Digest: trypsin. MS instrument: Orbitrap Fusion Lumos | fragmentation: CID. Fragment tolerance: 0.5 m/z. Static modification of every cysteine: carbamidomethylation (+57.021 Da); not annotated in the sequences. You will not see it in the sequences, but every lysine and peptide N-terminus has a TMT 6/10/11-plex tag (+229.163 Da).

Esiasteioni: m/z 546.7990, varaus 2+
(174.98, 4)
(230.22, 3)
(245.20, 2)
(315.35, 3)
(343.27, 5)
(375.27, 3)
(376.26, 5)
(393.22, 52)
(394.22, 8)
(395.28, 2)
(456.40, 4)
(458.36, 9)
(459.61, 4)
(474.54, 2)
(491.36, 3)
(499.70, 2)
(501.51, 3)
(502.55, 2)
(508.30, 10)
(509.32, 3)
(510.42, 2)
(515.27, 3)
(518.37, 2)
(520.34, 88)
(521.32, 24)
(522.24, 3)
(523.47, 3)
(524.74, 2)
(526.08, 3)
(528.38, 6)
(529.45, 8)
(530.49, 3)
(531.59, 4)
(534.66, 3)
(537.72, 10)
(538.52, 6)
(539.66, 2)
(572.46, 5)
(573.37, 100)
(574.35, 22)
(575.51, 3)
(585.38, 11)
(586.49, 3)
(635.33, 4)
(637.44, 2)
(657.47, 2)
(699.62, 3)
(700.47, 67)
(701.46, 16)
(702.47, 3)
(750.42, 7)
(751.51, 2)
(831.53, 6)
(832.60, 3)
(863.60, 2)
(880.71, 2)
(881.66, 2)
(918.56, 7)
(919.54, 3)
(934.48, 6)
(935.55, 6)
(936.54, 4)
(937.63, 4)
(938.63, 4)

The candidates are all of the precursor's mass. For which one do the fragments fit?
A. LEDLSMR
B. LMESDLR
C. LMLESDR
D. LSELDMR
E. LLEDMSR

The answer is E, LLEDMSR. Looking at matched b and y ions, we get 7 for A, 7 for B, 6 for C, 6 for D and 12 for E.

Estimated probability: 99%
Annotated peaks:
y3+	393.22
y4+	508.30
y6+	750.42
b1+	343.27
b2+	456.40
b3+	585.38
b4+	700.47
b5+	831.53
b6+	918.56
y2-NH3+	245.20
y3-H2O+	375.27
a1+	315.35
precursor-H2O++	537.72
y3+ isotope	394.22
y4+ isotope	509.32
b3+ isotope	586.49
b4+ isotope	701.46
y6+ isotope	751.51
b5+ isotope	832.60
b6+ isotope	919.54